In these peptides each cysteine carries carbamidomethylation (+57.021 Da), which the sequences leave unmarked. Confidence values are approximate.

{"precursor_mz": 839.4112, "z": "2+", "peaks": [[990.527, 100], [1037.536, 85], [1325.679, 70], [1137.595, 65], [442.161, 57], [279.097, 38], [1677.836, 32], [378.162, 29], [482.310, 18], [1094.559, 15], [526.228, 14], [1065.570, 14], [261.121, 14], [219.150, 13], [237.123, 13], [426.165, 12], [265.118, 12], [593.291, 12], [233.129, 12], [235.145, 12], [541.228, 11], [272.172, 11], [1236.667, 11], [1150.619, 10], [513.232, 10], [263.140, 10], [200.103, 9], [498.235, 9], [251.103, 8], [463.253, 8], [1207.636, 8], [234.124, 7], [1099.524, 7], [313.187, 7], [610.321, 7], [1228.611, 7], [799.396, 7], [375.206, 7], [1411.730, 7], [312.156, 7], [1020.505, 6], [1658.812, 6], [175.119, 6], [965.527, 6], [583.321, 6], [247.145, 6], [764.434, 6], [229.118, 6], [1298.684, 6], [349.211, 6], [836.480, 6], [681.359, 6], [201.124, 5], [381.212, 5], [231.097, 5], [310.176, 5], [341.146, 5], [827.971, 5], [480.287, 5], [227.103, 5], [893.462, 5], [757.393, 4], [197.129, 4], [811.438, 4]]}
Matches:
1. YDYVFPENGLVAYK (99%)
Modified residues: none; Error: -0.5 ppm; Share of listed intensity explained: 37%; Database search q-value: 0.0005; From protein: Phosphomannomutase 2 (Pmm2, Q9Z2M7); Residues: 60-73; Taxon: Mus musculus
Peaks accounted for: {"310.18": "y2", "381.21": "y3", "480.29": "y4", "764.43": "y7", "893.46": "y8", "990.53": "y9", "1137.60": "y10", "1236.67": "y11", "279.10": "b2", "442.16": "b3", "541.23": "b4", "463.25": "y4-NH3", "610.32": "y11-NH3++", "251.10": "a2", "513.23": "a4", "341.15": "int(PEN)"}

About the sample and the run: The specimen is from Mus musculus. Islets (~100 per mouse) lysed in RIPA, ethanol-precipitated, reduced/alkylated (TCEP/CAA), trypsin digested; nanoLC on 50 cm C18 column, 180 min gradient, Q Exactive Plus, top-10 data-dependent HCD, triplicate injections. Sample details: strain: NOD; material: pancreatic islets. enzyme=trypsin. The software merged each recognised isotope cluster into one peak at charge 1.